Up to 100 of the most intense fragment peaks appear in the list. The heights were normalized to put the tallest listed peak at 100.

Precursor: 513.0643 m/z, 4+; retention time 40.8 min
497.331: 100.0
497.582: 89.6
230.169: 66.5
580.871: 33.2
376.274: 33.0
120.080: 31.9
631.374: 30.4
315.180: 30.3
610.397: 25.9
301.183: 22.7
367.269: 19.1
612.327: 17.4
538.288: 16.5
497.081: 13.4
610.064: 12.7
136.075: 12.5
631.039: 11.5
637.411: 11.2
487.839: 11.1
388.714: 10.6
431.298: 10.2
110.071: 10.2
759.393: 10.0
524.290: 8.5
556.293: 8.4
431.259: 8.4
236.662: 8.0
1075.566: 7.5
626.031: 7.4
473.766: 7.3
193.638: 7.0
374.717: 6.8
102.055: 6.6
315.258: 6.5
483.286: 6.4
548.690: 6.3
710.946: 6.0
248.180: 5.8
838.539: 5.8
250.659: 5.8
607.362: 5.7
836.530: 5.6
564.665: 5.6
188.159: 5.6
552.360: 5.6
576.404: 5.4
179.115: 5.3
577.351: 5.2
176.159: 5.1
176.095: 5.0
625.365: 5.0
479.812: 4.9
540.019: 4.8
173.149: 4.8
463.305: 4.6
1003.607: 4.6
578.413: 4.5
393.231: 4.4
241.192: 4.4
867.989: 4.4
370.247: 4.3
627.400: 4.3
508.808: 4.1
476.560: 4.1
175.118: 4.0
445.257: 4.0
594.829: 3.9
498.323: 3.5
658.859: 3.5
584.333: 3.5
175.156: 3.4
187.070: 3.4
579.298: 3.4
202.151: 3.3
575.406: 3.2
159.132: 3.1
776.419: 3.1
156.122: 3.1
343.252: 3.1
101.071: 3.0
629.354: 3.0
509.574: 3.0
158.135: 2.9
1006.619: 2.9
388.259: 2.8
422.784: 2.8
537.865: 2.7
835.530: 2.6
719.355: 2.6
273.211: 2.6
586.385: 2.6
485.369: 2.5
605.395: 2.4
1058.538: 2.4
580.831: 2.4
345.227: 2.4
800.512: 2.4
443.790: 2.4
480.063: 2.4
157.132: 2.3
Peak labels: {"230.17": "whole tag", "580.87": "y6²⁺", "376.27": "y1", "120.08": "imm. F", "315.18": "b3²⁺", "367.27": "y2²⁺", "612.33": "b3-NH3", "538.29": "b7²⁺", "637.41": "y7²⁺", "487.84": "y4²⁺", "388.71": "b4²⁺", "431.30": "y3²⁺", "759.39": "b4-NH3", "1075.57": "b7", "473.77": "b6²⁺", "193.64": "b1²⁺", "102.06": "imm. E", "483.29": "b2-NH3", "710.95": "y8²⁺", "250.66": "b2²⁺", "552.36": "y5²⁺", "508.81": "parent-NH3⁴⁺", "445.26": "b5²⁺", "594.83": "b8²⁺", "658.86": "b9²⁺", "776.42": "b4", "101.07": "imm. Q", "629.35": "b3", "422.78": "y3-NH3²⁺", "1058.54": "b7-NH3"}
Peptide: [TMT6plex]-RNEFLGELQK[TMT6plex]K[TMT6plex] [99%]
Modified residues: a TMT 6/10/11-plex tag on the N-terminus, a TMT 6/10/11-plex tag on K10 and a TMT 6/10/11-plex tag on K11 | Elemental formula: C84[13C]12H160N21[15N]3O24 | Precursor error: -3.4 ppm | Explained intensity: 39% | Bonds covered: 10 of 10 | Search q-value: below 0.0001 | Observed mass: 2048.228 Da

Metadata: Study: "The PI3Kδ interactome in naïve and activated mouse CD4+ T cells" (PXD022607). The sample is from Mus musculus. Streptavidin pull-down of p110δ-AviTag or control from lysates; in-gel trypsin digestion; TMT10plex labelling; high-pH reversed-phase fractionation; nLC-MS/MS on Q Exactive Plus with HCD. Experimental condition: material: CD4+ T cell blasts; extract: streptavidin affinity purification; mixed: p110δ-AviTag vs control pull-down, unstimulated vs TCR-stimulated. Proteins were subjected to digestion with trypsin. Note that the data were acquired on Q Exactive Plus with HCD fragmentation.